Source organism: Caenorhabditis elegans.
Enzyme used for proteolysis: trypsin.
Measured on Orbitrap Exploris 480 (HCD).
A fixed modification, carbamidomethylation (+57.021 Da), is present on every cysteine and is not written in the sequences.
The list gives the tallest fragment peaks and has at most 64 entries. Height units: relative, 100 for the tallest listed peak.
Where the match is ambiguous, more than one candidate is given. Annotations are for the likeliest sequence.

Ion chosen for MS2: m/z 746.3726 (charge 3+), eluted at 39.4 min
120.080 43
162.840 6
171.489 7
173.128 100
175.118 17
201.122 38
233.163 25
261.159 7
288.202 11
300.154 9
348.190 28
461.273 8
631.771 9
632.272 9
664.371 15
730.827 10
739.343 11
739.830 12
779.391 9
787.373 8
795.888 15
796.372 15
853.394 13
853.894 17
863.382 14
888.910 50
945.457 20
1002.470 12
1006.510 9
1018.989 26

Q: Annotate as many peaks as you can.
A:
ion	m/z
a2	173.128
y15++	888.910
immonium F	120.080
b2	201.122
b3	348.190
y17++	1018.989
int(IF-CO)	233.163
y16++	945.457
y1	175.118
y14++ M+1	853.894
y13++	795.888
y5	664.371
y14++	853.394
y12++	739.343
y12-NH3++	730.827
y8	1006.510
int(LAD)	300.154
y13-NH3++	787.373
b4	461.273
int(IF)	261.159

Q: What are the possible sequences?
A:
1) SIFLADINNENNNNPTYKR, probability 99%

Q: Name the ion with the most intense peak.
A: m/z 173.128 is identified as a2, representing the first 2 residues (SI), charge 1+, minus CO.

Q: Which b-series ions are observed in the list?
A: b2, b3 and b4.

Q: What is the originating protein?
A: Palmitoyl-protein thioesterase 1 (ppt-1, Q20390), residues 190 to 208.

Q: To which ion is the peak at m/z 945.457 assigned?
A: The ion observed at m/z 945.457 is y16++. It represents the last 16 residues (LADINNENNNNPTYKR), charge 2+.